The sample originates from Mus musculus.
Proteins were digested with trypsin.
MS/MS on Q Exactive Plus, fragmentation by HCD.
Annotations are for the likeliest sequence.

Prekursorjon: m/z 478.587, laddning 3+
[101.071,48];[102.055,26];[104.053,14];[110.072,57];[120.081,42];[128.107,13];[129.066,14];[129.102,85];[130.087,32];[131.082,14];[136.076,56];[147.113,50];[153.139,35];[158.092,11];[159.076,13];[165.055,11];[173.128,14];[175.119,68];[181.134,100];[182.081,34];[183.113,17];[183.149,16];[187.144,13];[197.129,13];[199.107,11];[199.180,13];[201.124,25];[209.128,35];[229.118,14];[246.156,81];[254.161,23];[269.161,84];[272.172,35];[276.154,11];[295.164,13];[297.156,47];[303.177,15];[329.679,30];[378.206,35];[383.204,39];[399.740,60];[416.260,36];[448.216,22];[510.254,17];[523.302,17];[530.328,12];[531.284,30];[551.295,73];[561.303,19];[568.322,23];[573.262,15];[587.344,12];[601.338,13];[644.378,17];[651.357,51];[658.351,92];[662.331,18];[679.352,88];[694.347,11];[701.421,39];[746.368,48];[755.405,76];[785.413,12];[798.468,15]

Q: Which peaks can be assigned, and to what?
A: 175.119 is y1, 246.156 is y2, 448.216 is y4, 561.303 is y5, 658.351 is y6, 329.679 is y6++, 755.405 is y7, 378.206 is y7++, 254.161 is b2, 383.204 is b3, 551.295 is b5, 276.154 is b5++, 679.352 is b6, 158.092 is y1-NH3, 662.331 is b6-NH3, 523.302 is a5, 651.357 is a6, 297.156 is int(PAQ), 510.254 is int(PPISD), 101.071 is immonium Q, 102.055 is immonium E

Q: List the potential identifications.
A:
#1 RPEPAQPPISDAR (0.99)